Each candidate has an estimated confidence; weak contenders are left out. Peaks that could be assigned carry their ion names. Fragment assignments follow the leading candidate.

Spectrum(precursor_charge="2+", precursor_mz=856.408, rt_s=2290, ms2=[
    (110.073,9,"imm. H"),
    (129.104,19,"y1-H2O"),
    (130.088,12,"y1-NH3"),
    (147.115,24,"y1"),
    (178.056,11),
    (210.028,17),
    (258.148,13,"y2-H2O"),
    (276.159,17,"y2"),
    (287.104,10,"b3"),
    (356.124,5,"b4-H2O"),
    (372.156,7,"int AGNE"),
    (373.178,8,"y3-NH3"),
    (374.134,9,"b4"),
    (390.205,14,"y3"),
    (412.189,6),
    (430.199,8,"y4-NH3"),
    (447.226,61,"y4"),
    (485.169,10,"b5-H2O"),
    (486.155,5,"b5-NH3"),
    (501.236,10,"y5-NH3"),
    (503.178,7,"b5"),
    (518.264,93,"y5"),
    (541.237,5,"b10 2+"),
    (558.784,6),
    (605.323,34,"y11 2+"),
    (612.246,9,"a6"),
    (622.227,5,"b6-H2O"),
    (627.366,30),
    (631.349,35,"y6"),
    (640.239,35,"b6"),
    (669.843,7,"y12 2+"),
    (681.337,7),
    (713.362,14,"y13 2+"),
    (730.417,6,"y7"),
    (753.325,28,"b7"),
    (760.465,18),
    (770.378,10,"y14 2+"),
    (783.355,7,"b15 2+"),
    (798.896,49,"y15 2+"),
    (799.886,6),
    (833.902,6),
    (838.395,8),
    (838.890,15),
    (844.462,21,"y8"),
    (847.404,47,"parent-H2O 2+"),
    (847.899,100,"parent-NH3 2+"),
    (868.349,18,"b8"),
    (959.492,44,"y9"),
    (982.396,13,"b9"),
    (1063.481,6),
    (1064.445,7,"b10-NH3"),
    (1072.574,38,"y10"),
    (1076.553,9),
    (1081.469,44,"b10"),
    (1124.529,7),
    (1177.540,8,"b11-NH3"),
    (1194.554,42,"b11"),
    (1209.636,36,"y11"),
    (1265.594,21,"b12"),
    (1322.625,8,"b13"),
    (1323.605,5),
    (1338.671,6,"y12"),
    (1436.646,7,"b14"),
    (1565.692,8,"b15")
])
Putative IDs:
- N(deam)GNSEHLDNVIAGNEK | high
Share of listed intensity explained: 87% | Bond coverage: 15 of 15 | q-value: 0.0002 | Organism: Leuconostoc gasicomitatum | Neutral mass: 1710.801 Da | Order not shown by the fragments: none

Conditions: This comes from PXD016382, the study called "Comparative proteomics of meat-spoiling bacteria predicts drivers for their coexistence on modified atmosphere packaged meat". Digestion of the proteins employed trypsin. Instrument: Q Exactive HF-X, HCD.